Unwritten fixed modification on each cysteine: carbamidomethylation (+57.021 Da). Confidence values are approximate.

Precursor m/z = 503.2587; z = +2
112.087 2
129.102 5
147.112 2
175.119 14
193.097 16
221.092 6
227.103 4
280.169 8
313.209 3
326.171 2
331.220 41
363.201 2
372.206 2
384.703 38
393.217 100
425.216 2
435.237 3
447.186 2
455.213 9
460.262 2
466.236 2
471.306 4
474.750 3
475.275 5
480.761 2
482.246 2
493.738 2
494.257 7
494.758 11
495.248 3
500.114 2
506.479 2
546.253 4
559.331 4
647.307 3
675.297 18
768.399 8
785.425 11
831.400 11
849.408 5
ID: GYPEVERR, probability 99%
PTMs: none
Precursor mass error: -1.1 ppm
Share of listed intensity explained: 86%
Bond coverage: 6 of 7
Observed mass: 1004.503 Da
Peaks accounted for: 175.119 [y1]; 331.220 [y2]; 460.262 [y3]; 559.331 [y4]; 280.169 [y4^2]; 785.425 [y6]; 393.217 [y6^2]; 474.750 [y7^2]; 221.092 [b2]; 447.186 [b4]; 546.253 [b5]; 675.297 [b6]; 831.400 [b7]; 313.209 [y2-H2O]; 768.399 [y6-NH3]; 384.703 [y6-NH3^2]; 466.236 [y7-NH3^2]; 193.097 [a2]; 647.307 [a6]; 494.257 [precursor-H2O^2]; 227.103 [PE internal]; 326.171 [PEV internal]; 455.213 [PEVE internal]; 112.087 [imm R-NH3]

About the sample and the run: Conditions of this sample: run type: standard. Fragmentation method: HCD. The sample consists of synthetic peptides.